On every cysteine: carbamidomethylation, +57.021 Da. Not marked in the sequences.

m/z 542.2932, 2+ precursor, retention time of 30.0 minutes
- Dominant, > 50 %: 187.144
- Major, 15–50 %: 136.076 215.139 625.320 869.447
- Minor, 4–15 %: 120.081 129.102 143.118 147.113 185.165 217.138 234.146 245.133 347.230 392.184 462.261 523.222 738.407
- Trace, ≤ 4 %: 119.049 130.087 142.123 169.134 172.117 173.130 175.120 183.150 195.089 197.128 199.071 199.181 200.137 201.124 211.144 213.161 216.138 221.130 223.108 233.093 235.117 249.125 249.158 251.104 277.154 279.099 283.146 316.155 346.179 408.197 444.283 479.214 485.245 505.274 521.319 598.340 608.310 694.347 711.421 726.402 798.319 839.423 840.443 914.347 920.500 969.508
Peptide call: TIMIYDISK
Posterior probability: 0.99
PTMs: none
Share of listed intensity explained: 79%
Backbone bonds with an ion: 7 of 8
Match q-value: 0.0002
Order taken from the database: T1-I2
Fragment ions: 147.113 [y1] | 234.146 [y2] | 347.230 [y3] | 462.261 [y4] | 625.320 [y5] | 738.407 [y6] | 869.447 [y7] | 215.139 [b2] | 346.179 [b3] | 129.102 [y1-H2O] | 130.087 [y1-NH3] | 216.138 [y2-H2O] | 197.128 [b2-H2O] | 187.144 [a2] | 173.130 [int(IS-CO)] | 201.124 [int(IS)] | 217.138 [int(IM-CO)] | 245.133 [int(IM)] | 251.104 [int(YD-CO)] | 277.154 [int(IY)] | 279.099 [int(YD)] | 392.184 [int(IYD)] | 408.197 [int(MIY)] | 479.214 [int(YDIS)] | 523.222 [int(MIYD)] | 136.076 [Y immonium]

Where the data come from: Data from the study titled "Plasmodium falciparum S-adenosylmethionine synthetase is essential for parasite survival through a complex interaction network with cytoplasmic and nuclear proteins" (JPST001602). Sample conditions: organism: Plasmodium falciparum; strain: NF54; extract: streptavidin pull-down of biotinylated proteins; method: nanoLC-MS/MS Orbitrap Exploris 480 DDA positive mode. The sample was digested using trypsin. The method of fragmentation was HCD.